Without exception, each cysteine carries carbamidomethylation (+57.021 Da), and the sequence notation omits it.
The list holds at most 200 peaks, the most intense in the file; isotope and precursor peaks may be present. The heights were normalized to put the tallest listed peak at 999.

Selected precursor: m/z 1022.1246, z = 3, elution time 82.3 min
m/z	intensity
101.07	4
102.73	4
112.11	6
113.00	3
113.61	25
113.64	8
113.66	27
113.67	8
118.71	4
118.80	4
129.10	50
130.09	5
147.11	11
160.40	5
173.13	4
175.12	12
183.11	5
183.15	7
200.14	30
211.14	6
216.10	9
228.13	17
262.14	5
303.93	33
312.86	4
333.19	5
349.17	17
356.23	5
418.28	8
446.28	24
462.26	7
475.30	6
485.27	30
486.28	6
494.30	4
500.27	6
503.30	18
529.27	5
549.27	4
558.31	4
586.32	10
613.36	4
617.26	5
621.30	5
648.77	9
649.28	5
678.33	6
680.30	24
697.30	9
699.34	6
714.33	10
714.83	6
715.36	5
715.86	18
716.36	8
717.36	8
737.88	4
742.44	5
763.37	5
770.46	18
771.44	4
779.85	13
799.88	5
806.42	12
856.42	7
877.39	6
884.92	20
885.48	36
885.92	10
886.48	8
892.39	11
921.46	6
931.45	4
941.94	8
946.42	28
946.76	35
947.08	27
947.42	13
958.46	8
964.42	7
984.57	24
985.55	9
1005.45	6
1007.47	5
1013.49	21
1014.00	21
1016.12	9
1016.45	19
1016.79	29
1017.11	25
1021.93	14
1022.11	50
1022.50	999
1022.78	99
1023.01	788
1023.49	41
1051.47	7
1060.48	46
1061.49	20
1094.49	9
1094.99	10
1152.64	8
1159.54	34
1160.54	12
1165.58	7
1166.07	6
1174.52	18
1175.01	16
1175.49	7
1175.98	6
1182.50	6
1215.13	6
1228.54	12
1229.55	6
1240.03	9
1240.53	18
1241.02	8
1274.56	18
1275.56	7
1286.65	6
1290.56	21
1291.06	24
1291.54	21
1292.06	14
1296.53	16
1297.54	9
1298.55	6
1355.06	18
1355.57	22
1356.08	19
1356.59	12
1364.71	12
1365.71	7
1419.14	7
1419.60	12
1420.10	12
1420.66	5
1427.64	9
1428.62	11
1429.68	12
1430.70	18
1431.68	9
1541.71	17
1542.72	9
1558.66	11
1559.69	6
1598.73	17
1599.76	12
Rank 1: NLKETMCSSMNPIMAQCFDKSELSDK (0.99)
Modifications: only the fixed ones
Chemical formula: C125H206N34O45S5
Theoretical neutral mass: 3063.3480 Da
Matched intensity: 18%
Bonds covered: 21 of 25
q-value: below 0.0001
Species: Mus musculus
Measured neutral mass: 3063.352 Da
Order taken from the database: N1-L2, A15-Q16, C17-F18, S21-E22
Marked peaks:
* 147.11 = y1
* 262.14 = y2
* 349.17 = y3
* 462.26 = y4
* 678.33 = y6
* 806.42 = y7
* 921.46 = y8
* 1228.54 = y10
* 1427.64 = y12
* 714.33 = y12 2+
* 1558.66 = y13
* 779.85 = y13 2+
* 884.92 = y15 2+
* 941.94 = y16 2+
* 1007.47 = y17 2+
* 1094.49 = y19 2+
* 1174.52 = y20 2+
* 1240.03 = y21 2+
* 1290.56 = y22 2+
* 1355.06 = y23 2+
* 1419.14 = y24 2+
* 228.13 = b2
* 356.23 = b3
* 485.27 = b4
* 586.32 = b5
* 877.39 = b7
* 964.42 = b8
* 1051.47 = b9
* 1182.50 = b10
* 1296.53 = b11
* 648.77 = b11 2+
* 697.30 = b12 2+
* 129.10 = y1-H2O
* 130.09 = y1-NH3
* 699.34 = b6-H2O
* 946.42 = b8-H2O
* 200.14 = a2
* 1016.12 = prec-H2O 3+
* 1016.45 = prec-NH3 3+
* 101.07 = imm(Q)
* 486.28 = b4 13C
* 649.28 = b11 2+ 13C
* 714.83 = y12 2+ 13C
* 947.42 = b8-H2O 13C
* 1016.79 = prec-NH3 3+ 13C
* 1094.99 = y19 2+ 13C
* 1229.55 = y10 13C
* 1240.53 = y21 2+ 13C
* 1291.06 = y22 2+ 13C
* 1297.54 = b11 13C
* 1298.55 = b11 13C2
* 1355.57 = y23 2+ 13C

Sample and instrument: The biological material was derived from Mus musculus. Enzymatic digestion was performed using trypsin. Fragment spectra were generated by HCD and measured on Q Exactive HF-X.